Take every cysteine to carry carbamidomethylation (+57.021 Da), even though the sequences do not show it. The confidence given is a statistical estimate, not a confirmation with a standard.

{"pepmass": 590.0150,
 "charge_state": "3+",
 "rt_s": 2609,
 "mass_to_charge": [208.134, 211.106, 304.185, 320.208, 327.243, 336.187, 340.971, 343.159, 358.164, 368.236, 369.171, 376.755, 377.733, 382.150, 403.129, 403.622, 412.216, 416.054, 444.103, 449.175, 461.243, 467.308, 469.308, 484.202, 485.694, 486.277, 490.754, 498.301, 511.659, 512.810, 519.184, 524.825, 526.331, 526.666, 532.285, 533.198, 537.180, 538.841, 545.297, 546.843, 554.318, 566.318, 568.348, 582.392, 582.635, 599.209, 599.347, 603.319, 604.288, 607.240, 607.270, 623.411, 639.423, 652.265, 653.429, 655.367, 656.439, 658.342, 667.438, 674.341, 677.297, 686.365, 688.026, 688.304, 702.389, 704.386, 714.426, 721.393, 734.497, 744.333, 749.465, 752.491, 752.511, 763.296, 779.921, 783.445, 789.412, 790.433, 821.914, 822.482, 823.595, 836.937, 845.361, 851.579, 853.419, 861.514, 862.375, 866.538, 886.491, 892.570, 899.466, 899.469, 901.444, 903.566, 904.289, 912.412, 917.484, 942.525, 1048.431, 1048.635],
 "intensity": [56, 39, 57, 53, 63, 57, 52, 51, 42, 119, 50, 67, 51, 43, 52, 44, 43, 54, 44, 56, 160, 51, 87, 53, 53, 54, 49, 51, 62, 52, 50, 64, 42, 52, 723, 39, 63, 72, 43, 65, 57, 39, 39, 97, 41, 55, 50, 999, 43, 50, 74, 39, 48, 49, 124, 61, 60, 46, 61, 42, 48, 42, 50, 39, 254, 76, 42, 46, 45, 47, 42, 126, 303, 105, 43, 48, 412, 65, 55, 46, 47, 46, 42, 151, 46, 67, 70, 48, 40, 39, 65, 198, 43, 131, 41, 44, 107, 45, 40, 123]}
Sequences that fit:
1. IKNLLAVVQSVAAQSAR (very likely, 90%)
Modified residues: none
Precursor error: -7.6 ppm
Intensity explained: 48%
Cleavages seen: 10 of 16
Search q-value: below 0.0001
Protein: histidine kinase (CCNA_03675, A0A0H3CCT3)
Location: 287-303
Taxon: Caulobacter vibrioides
Observed mass: 1767.023 Da
Assignments: y4 = 461.243 | y5 = 532.285 | y6 = 603.319 | y7 = 702.389 | y8 = 789.412 | y9 = 917.484 | b4 = 469.308 | b5 = 582.392 | b6 = 653.429 | b7 = 752.511 | b7++ = 376.755 | b8 = 851.579 | y9-H2O = 899.469 | b7-H2O = 734.497 | b7-NH3++ = 368.236 | b10-H2O = 1048.635 | b10-H2O++ = 524.825

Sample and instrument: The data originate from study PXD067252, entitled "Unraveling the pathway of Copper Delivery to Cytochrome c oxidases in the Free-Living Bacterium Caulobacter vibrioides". Source organism: Caulobacter vibrioides NA1000. Recorded for this sample: strain: NA1000; material: whole cells. Digestion protease: trypsin. Instrument of acquisition: timsTOF Pro.